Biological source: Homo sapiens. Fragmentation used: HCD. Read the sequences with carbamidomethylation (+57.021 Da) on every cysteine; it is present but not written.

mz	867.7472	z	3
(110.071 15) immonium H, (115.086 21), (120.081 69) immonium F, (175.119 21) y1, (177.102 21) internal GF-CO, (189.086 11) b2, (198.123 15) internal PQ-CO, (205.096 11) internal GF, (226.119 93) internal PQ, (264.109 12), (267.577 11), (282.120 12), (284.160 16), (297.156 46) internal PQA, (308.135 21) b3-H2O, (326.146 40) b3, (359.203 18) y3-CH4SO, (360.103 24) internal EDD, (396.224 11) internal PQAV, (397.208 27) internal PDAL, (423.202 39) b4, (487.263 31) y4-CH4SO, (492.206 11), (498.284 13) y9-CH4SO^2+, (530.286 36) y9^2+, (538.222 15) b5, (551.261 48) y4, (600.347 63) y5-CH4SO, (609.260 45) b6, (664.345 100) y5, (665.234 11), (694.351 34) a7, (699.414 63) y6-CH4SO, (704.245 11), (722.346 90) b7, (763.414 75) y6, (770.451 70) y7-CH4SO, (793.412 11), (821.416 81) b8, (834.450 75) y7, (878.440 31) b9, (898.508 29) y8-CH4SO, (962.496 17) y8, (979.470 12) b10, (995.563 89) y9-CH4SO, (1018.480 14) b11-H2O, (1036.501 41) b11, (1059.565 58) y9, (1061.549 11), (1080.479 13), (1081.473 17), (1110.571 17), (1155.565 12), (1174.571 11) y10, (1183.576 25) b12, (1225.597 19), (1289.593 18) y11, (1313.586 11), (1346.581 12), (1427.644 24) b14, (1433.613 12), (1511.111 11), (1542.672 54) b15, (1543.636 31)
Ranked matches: {"STHPDALVGTGFEDDPQAVLQTM(+15.99)R": "99%"}
Modified residues: oxidation on M23
Chemical formula: C110H173N31O40S
Precursor mass error: +0.8 ppm
Explained intensity: 86%
Cleavages seen: 20 of 23
Protein: Sulfhydryl oxidase 2 (QSOX2, Q6ZRP7)
Protein's organism: Homo sapiens
Measured neutral mass: 2600.220 Da
Order taken from the database: S1-T2, Q21-M23